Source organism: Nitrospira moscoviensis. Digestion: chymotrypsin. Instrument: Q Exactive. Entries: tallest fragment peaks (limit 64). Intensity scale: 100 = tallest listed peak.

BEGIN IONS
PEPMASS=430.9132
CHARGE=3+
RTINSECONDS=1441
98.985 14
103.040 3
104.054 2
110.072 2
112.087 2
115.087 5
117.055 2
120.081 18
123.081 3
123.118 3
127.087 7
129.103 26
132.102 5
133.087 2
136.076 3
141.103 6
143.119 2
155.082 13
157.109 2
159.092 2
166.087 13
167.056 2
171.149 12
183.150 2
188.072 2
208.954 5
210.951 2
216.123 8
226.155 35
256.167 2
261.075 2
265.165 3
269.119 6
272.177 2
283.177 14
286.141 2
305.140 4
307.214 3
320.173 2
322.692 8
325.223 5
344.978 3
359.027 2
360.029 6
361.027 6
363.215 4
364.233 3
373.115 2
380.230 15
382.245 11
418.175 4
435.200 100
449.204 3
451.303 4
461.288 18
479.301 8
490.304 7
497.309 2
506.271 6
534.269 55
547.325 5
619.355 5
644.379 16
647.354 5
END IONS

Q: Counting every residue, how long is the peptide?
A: 11 residues.

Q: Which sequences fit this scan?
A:
1. RYDVIPGPKVF (confidence 0.99)

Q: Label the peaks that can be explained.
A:
  435.200 b3
  534.269 b4
  226.155 PK internal
  120.081 immonium F
  644.379 y6
  380.230 PGPK internal
  283.177 GPK internal
  166.087 y1
  155.082 PG internal
  382.245 GPKV internal
  479.301 PGPKV internal
  322.692 y6²⁺
  490.304 y4
  127.087 PG-CO internal
  506.271 a4
  647.354 b5
  619.355 a5
  547.325 y5
  325.223 PKV internal
  418.175 b3-NH3
  136.076 immonium Y
  320.173 b2
  112.087 immonium R-NH3

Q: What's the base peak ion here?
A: The peak at m/z 435.200 is assigned to b3, which represents the first 3 residues (RYD), charge 1+.

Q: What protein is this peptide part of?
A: Putative Nitrite oxidoreductase, beta subunit (NITMOv2_4027, A0A0K2GHK9), residues 373 to 383 (not unique: other genes encoding it, 4).